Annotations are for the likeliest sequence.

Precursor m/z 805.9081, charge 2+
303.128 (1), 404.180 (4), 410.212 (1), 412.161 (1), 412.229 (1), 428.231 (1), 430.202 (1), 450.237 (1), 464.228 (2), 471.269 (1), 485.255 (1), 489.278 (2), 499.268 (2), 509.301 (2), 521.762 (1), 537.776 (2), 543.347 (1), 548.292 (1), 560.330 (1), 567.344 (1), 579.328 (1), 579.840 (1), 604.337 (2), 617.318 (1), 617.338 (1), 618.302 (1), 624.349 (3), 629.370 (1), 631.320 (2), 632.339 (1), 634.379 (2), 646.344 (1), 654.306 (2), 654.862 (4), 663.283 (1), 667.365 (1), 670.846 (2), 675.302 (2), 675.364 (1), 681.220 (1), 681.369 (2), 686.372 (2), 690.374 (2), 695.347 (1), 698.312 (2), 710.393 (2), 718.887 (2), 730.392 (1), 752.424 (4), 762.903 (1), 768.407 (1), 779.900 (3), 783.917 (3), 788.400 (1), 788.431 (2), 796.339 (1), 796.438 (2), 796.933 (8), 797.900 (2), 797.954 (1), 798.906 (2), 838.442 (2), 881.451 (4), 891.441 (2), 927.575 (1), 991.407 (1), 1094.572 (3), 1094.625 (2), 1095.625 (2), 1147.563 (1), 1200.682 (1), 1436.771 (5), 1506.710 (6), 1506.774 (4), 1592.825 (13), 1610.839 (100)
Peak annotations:
mz,ion
624.349,y5
752.424,y6 +Q
881.451,y7 +E
1094.572,y9 +NV
604.337,y10++ +L
654.862,y11++ +T
690.374,y12++ +A
1436.771,y13 +G
718.887,y13++
303.128,b4
404.180,b5 +T
631.320,b7 +LN
730.392,b8 +V
646.344,y11-NH3++
681.369,y12-H2O++
1506.774,y14-NH3
Suggested sequence: SSGATLNVEQGKTYR [good]
Mods: none | Chemical formula: C67H111N21O25 | Theoretical neutral mass: 1609.8060 Da | Error: -2.7 ppm | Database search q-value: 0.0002

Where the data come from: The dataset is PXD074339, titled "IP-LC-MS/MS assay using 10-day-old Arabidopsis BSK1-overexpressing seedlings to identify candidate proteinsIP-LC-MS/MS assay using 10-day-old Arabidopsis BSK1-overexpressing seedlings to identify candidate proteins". The sample analysed here came from Arabidopsis thaliana. Conditions of this sample: material: seedlings; time: 10 days; extract: anti-GFP immunoprecipitation. Digestion: trypsin. MS2 spectra: CID, acquired on timsTOF Pro.